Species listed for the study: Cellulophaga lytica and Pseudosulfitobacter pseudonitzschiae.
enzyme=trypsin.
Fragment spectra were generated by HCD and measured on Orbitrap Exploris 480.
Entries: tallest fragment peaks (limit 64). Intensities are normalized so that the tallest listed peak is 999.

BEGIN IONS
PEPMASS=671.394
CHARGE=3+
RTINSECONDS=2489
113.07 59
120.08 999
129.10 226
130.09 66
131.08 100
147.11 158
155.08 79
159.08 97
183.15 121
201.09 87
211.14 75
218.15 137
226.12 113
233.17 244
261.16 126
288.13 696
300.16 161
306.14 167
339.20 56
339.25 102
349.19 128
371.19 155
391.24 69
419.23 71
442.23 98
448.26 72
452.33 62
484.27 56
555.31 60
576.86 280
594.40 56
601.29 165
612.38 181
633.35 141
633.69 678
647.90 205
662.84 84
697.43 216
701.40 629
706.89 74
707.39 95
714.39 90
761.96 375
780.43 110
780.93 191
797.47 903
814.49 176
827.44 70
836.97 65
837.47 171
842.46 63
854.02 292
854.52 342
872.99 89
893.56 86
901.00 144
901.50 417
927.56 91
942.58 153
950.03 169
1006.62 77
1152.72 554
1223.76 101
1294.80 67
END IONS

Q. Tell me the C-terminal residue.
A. That is lysine (K).

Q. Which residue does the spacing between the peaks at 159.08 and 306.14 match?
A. The spacing comes out at 147.06. That corresponds to phenylalanine (F), residue mass 147.07.

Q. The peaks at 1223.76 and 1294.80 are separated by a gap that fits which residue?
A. Gap: 71.04 | Match: alanine (A) | Residue mass: 71.04

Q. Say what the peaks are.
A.
- y1, 147.11
- y2, 218.15
- y3, 349.19
- y4, 448.26
- y7, 701.40
- y8, 814.49
- y9, 942.58
- y11, 1152.72
- y11++, 576.86
- y12, 1223.76
- y12++, 612.38
- y13, 1294.80
- y13++, 647.90
- y14++, 697.43
- y15++, 761.96
- y16++, 797.47
- y17++, 854.02
- y18++, 927.56
- b2, 159.08
- b3, 306.14
- b4, 419.23
- y1-H2O, 129.10
- y1-NH3, 130.09
- b3-H2O, 288.13
- b6-H2O, 601.29
- a2, 131.08
- a4, 391.24
- internal PG, 155.08
- internal PI-CO, 183.15
- internal AE, 201.09
- internal PI, 211.14
- internal FL-CO, 233.17
- internal FL, 261.16
- internal AEV, 300.16
- internal VAAP, 339.20
- internal AEVA, 371.19
- F immonium, 120.08
- y17++ iso1, 854.52

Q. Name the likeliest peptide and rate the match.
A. GTFLAEVAAPIKIPGVVMAK - confident

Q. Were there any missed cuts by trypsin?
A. 1: after K12.

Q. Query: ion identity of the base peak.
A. m/z 120.08 represents F immonium, namely the immonium ion of phenylalanine.

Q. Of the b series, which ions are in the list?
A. b2, b3 and b4.

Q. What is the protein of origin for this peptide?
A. Surface lipoprotein of Spirochaetales order domain-containing protein (Celly_1996, F0RDQ7, Cellulophaga lytica), residues 198 to 217.